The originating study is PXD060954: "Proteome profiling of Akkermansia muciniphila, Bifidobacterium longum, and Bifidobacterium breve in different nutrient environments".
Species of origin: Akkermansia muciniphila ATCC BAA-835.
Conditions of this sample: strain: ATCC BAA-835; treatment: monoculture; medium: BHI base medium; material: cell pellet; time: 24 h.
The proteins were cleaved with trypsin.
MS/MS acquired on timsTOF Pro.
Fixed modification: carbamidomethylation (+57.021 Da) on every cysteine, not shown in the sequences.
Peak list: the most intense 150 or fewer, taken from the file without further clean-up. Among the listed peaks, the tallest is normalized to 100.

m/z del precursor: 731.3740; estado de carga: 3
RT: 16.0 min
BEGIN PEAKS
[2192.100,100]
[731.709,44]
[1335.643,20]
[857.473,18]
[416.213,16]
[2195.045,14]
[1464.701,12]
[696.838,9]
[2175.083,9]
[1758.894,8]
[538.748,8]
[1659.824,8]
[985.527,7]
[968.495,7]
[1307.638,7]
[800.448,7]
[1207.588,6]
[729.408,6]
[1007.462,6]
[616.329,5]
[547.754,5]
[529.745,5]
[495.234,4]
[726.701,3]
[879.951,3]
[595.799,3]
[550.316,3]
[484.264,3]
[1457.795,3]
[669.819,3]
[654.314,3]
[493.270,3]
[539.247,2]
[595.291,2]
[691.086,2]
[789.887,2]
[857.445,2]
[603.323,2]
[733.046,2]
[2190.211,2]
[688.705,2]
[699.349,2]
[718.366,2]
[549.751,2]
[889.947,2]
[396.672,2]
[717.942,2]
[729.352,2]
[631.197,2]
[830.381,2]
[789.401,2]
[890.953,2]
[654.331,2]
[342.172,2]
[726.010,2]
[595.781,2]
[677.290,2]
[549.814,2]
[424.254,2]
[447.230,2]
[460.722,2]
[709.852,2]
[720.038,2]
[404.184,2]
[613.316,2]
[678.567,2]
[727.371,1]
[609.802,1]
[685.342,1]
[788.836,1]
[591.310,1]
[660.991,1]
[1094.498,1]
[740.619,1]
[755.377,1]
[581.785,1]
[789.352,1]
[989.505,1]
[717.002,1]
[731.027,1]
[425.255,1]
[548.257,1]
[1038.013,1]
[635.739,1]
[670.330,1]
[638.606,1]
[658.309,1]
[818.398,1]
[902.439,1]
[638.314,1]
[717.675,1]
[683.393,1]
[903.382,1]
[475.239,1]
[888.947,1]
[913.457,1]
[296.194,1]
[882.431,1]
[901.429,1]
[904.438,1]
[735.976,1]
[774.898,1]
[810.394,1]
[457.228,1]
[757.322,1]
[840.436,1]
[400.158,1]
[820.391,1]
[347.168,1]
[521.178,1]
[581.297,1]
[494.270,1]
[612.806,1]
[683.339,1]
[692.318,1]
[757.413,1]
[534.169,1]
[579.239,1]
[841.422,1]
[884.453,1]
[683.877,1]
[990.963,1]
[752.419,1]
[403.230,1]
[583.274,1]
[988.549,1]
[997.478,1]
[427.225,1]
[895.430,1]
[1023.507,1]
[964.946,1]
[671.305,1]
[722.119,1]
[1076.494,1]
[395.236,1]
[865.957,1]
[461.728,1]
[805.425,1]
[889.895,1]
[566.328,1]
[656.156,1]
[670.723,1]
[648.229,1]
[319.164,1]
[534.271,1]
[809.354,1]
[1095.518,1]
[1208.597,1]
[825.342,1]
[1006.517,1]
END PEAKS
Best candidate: MNLHSHSISSLQGALTVPGDK (prob. 0.99)
Monoisotopic mass: 2191.1056 Da
Matched intensity: 54%
Backbone bonds with an ion: 13 of 20
Neutral mass: 2191.100 Da
Order taken from the database: M1-S5, H6-S7, T16-V17, G19-D20
Ion assignments: {"319.164": "y3", "404.184": "b7(2+)", "416.213": "y4", "460.722": "b8(2+)", "475.239": "internal-LHSH", "484.264": "y10-18(2+)", "493.270": "y10(2+)", "495.234": "b9-18(2+)", "538.748": "b10-18(2+)", "539.247": "b10-18(2+) 13C", "547.754": "b10(2+)", "548.257": "b10(2+) 13C", "549.814": "y11(2+)", "583.274": "b5", "595.291": "b11-18(2+)", "595.781": "b11-17(2+)", "616.329": "y6", "696.838": "b13(2+)", "729.408": "y7", "789.352": "b7-18", "800.448": "y8", "805.425": "y16(2+)", "840.436": "y9-17", "857.473": "y9", "879.951": "b17-18(2+)", "888.947": "b17(2+)", "902.439": "b8-18", "968.495": "y10-17", "985.527": "y10", "1007.462": "b9", "1023.507": "b20(2+)", "1076.494": "b10-18", "1094.498": "b10", "1207.588": "b11", "1208.597": "b11 13C", "1335.643": "b12", "1659.824": "b16-18", "1758.894": "b17-18", "2192.100": "precursor"}